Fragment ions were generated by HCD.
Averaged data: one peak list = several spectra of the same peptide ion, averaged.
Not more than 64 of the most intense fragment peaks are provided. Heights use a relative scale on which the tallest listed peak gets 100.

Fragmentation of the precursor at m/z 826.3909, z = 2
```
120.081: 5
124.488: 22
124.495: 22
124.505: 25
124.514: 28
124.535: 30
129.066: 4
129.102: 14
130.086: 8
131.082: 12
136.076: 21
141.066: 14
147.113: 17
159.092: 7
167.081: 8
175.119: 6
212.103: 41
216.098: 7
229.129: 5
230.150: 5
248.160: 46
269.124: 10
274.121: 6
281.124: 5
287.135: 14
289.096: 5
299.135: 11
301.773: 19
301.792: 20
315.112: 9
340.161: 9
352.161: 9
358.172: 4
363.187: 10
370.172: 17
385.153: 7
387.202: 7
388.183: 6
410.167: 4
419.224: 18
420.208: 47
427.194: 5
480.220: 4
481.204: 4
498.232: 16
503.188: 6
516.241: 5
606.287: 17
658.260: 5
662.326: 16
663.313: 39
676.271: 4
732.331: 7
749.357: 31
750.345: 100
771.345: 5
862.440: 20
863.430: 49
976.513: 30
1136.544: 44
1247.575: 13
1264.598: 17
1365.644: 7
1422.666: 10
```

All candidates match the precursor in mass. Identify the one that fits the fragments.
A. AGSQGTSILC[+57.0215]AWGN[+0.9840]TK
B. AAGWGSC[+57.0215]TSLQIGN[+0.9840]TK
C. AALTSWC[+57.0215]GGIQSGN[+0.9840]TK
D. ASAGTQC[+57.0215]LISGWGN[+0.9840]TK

(D)

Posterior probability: 99%
Interpreted peaks: 129.07 AG internal | 129.10 y1-H2O | 130.09 y1-NH3 | 131.08 a2 | 141.07 b2-H2O | 147.11 y1 | 159.09 imm. W | 212.10 b3-H2O | 216.10 SAG internal | 230.15 y2-H2O | 248.16 y2 | 269.12 b4-H2O | 274.12 C[+57.0215]L internal | 287.14 b4 | 289.10 QC[+57.0215] internal | 358.17 AGTQ internal | 363.19 y3 | 370.17 b5-H2O | 387.20 C[+57.0215]LI internal | 388.18 b5 | 420.21 y4 | 498.23 b6-H2O | 516.24 b6 | 606.29 y5 | 658.26 b7-H2O | 663.31 y6 | 676.27 b7 | 732.33 y7-H2O | 750.35 y7 | 771.35 b8-H2O | 863.43 y8 | 976.51 y9 | 1136.54 y10 | 1247.58 y11-NH3 | 1264.60 y11 | 1365.64 y12 | 1422.67 y13